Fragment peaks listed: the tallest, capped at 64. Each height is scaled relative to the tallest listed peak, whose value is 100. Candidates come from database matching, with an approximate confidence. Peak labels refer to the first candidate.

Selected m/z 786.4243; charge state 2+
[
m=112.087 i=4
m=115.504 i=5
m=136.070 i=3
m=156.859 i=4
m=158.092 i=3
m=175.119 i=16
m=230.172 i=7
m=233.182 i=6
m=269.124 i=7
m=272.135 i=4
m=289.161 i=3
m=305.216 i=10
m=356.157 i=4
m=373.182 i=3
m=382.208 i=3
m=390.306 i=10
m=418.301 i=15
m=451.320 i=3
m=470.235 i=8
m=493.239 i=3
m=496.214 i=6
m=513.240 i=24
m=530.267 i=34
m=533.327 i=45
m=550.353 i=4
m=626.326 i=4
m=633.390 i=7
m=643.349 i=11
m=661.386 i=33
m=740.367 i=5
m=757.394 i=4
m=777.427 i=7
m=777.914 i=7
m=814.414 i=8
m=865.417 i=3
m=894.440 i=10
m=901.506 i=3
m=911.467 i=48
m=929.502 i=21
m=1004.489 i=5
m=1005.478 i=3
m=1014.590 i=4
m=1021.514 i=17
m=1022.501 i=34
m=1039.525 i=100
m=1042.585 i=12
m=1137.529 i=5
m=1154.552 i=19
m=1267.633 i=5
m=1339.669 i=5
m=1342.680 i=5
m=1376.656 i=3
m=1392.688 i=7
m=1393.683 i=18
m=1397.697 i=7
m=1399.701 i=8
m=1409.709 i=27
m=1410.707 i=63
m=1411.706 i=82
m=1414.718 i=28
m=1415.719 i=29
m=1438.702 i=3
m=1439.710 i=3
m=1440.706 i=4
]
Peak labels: 1039.525 (y10), 911.467 (y9), 533.327 (b2), 530.267 (y5), 1022.501 (y10-NH3), 661.386 (b3), 513.240 (y5-NH3), 929.502 (b6), 1154.552 (y11), 1021.514 (y10-H2O), 175.119 (y1), 418.301 (b1), 1042.585 (b7), 643.349 (y6), 390.306 (a1), 305.216 (tag ion), 894.440 (y9-NH3), 814.414 (y8), 777.914 (parent-NH3(2+)), 777.427 (parent-H2O(2+)), 269.124 (internal PGN), 633.390 (a3), 740.367 (y7-NH3), 1137.529 (y11-NH3), 626.326 (y6-NH3), 272.135 (y2-NH3), 356.157 (internal PGSN), 1014.590 (a7), 757.394 (y7), 112.087 (Imm-R-NH3), 382.208 (internal PGNL), 901.506 (a6), 158.092 (y1-NH3), 289.161 (y2)
Likeliest peptide: (tmtpro)-LDQPGNLPGSNR
How sure: confident, 99%
Modifications: a TMTpro tag on the N-terminus; Chemical formula: C60[13C]7H111N19[15N]2O22; Mass error: -3.0 ppm; Share of listed intensity explained: 60%; Source protein: Proliferation marker protein Ki-67 (MKI67, P46013); Protein positions: 1806-1817

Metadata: The sample is from Homo sapiens. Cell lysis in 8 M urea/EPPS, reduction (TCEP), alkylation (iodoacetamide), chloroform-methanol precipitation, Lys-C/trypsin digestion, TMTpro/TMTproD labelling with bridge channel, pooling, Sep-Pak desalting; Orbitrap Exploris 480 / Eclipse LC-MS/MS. Protein digestion was performed with trypsin. Spectra were acquired by HCD fragmentation.